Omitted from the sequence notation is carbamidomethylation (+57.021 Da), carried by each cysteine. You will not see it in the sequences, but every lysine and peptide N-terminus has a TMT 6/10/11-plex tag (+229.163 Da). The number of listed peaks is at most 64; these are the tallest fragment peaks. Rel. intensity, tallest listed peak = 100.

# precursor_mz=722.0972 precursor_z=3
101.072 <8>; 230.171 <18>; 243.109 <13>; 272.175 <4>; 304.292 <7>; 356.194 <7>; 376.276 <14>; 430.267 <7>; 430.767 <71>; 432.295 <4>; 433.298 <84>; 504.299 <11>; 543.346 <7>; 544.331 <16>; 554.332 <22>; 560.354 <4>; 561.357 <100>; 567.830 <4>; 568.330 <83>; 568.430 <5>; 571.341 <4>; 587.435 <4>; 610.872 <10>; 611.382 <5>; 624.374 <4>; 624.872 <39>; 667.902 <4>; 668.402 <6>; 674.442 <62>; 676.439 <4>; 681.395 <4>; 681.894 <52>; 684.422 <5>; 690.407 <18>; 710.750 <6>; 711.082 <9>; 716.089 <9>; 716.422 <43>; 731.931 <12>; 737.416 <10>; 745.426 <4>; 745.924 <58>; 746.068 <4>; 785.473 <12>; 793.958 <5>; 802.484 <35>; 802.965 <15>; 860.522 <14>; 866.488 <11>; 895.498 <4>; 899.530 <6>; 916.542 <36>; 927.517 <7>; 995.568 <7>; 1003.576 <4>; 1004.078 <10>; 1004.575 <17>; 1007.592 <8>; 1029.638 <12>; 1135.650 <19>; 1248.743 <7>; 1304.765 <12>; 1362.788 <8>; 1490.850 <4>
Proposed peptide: KGTDFQLNQLQGK (prob. 99%)
Modifications: only the fixed ones
Molecular formula: C88[13C]12H165N22[15N]3O27
Cleavages seen: 10 of 12
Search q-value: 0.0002
Matched peaks:
y_1 +K 376.28
y_2 +G 433.30
y_3 +Q 561.36
y_4 +L 674.44
y_6 +NQ 916.54
y_7 +L 1029.64
y_9 +FQ 1304.77
b_1 +K 587.44
b_4 +GTD 860.52
b_4++ 430.77
b_5 +F 1007.59
b_5++ 504.30
b_6 +Q 1135.65
b_6++ 568.33
b_7 +L 1248.74
b_7++ 624.87
b_8 +N 1362.79
b_8++ 681.89
b_9 +Q 1490.85
b_9++ 745.92
b_11++ +LQ 866.49
y_3-H2O 543.35
y_3-NH3 544.33
y_5-NH3 785.47
y_6-NH3 899.53
b_9-NH3++ 737.42
b_10-NH3++ 793.96
parent-H2O+++ 716.09
parent-NH3+++ 716.42
NQ internal 243.11
QLN internal 356.19
immonium Q 101.07
intact tag 230.17

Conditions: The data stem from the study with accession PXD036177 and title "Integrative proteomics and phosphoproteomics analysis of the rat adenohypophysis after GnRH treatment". Sample organism: Rattus norvegicus. Experimental condition: material: adenohypophysis; multiplexed conditions: negative control and GnRH (gonadorelin) treated. The digesting enzyme was trypsin. The fragmentation method was HCD, and the measurements were made on Q Exactive HF.